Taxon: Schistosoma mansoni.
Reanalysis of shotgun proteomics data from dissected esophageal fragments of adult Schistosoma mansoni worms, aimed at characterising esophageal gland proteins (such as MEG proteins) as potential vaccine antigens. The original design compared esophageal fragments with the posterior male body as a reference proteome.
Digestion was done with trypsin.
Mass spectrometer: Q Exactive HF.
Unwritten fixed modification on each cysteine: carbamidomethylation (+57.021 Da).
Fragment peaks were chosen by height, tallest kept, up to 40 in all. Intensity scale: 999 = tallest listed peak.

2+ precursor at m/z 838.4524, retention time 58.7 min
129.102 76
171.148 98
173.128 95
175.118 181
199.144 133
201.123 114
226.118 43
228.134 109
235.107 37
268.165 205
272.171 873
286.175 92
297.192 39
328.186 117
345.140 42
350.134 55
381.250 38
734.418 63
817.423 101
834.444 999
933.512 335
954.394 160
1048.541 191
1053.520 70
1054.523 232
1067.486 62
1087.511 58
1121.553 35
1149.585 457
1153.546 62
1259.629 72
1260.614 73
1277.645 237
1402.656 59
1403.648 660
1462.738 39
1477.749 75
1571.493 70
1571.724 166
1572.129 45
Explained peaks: 175.118: y1 +R, 834.444: y7, 933.512: y8 +V, 1048.541: y9 +D, 1149.585: y10 +T, 1277.645: y11 +Q, 1477.749: y13 +SI, 199.144: b2 +VV, 286.175: b3 +S, 817.423: y7-17, 1259.629: y11-18, 1260.614: y11-17, 268.165: b3-18, 381.250: b4-18, 171.148: a2, 173.128: internal SI-28, 201.123: internal SI, 228.134: internal NI, 235.107: internal FS, 345.140: internal QTD
Ranked matches:
#1 VVSIQTDVPFSTNIR - 0.99
Monoisotopic mass: 1674.8941 Da | Explained intensity: 55% | Bonds covered: 8 of 14 | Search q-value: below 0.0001 | Neutral mass: 1674.890 Da | Residues the ladder does not order: P9-I14